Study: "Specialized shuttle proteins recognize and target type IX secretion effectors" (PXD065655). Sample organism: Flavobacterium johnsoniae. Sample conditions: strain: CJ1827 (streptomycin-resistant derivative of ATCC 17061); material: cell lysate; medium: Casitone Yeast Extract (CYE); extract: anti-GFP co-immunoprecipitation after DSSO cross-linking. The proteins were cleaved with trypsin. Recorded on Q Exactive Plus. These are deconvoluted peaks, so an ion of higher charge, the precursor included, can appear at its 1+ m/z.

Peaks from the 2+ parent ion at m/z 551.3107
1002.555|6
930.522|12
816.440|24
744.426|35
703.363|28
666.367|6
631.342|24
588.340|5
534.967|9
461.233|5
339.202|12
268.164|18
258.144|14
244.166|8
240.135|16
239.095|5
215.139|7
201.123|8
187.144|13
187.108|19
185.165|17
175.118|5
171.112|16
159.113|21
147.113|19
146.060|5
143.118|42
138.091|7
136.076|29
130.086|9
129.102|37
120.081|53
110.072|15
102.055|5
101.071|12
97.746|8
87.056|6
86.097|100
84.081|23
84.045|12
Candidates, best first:
1. VSVIDVS[+27.9949]NIK [high]
Modified residues: formylation on S7; Elemental formula: C48H84N12O17; Monoisotopic mass: 1100.6077 Da; Matched intensity: 44%; Bonds covered: 6 of 9; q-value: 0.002; Source protein: Exopolyphosphatase (BKM63_10450, A0A1J7BTM3); Location: 42-51; Species: Flavobacterium johnsoniae; Residues the ladder does not order: V6-I9
Interpreted peaks:
- 84.08: imm(K-NH3)
- 86.10: imm(L/I)
- 87.06: imm(N)
- 129.10: y1-H2O
- 130.09: y1-NH3
- 147.11: y1
- 159.11: a2
- 187.11: b2
- 268.16: b3-H2O
- 588.34: y5
- 703.36: y6
- 816.44: y7
- 1002.56: y9